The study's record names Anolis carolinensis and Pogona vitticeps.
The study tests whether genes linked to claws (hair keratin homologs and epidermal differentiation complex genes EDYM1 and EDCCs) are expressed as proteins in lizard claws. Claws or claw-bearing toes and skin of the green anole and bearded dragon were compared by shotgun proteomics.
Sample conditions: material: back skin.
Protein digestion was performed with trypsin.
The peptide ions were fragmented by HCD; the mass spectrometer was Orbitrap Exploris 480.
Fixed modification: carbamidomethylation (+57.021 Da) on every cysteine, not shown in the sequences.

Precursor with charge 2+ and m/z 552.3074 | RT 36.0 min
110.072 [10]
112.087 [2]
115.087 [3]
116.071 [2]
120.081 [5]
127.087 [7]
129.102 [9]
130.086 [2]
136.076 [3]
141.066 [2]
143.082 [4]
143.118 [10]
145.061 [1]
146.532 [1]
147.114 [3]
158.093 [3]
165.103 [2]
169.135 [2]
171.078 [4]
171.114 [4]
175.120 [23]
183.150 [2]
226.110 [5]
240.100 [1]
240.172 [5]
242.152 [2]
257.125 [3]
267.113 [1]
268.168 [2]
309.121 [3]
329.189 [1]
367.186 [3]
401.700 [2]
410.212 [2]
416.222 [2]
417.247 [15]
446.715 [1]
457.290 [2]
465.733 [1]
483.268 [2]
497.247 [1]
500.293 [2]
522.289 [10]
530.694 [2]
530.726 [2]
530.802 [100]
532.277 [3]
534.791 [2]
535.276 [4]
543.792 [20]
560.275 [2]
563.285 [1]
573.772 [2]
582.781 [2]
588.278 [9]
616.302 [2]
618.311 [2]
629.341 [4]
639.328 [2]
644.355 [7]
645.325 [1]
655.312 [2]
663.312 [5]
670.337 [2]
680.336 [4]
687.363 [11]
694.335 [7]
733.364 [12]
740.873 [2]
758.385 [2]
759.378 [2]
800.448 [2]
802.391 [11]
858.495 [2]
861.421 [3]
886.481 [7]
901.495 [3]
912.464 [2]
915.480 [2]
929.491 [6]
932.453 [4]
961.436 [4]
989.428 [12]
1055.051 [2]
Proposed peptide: K[Carbamyl]IRMDLER
Chance of being right: 0.40
Close rivals: K[Carbamyl]LRMDLER (0.40)
I/L variants: identical fragment masses.
What each peak is, assuming the first:
imm. R-NH3 112.087
y1-NH3 158.093
y1 175.120
b2-NH3 268.168
y6-NH3++ 401.700
y6++ 410.212
y3 417.247
y4 532.277
precursor-NH3++ 543.792
y5 663.312
b5-NH3 670.337
b5 687.363
b6 800.448
y6-NH3 802.391
a7 901.495
b7-NH3 912.464
y7-NH3 915.480
b7 929.491